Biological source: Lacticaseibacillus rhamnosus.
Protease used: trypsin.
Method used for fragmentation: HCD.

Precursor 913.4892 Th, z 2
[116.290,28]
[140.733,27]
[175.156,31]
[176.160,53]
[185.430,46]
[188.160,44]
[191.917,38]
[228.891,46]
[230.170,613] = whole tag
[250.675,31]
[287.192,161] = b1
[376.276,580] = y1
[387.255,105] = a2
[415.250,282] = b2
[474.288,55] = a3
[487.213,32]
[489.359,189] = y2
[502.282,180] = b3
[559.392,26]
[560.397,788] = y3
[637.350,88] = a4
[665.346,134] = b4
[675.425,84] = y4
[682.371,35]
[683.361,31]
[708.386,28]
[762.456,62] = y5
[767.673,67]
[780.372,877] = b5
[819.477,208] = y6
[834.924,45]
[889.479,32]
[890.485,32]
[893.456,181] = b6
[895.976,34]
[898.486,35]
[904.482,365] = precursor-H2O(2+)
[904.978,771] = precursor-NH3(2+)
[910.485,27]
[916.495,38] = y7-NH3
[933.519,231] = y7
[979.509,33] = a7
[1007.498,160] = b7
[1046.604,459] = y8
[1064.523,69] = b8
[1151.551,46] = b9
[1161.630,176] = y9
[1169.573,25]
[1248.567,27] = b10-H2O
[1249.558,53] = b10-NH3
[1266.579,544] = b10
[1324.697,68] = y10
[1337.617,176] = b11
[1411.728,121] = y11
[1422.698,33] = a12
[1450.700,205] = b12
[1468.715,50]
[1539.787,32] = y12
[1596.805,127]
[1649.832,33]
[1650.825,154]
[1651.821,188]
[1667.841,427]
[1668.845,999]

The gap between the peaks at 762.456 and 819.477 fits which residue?
Here the gap is 57.021, a match for glycine (G) with its residue mass of 57.021.

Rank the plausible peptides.
(+229.16)-GQSYDLNGSDALK(+229.16) (0.99)

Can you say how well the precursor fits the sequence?
Calculated m/z 913.4884 implies an error of +0.8 ppm.

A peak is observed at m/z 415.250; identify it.
m/z 415.250 is due to b2, that is, the first 2 residues (GQ), charge 1+.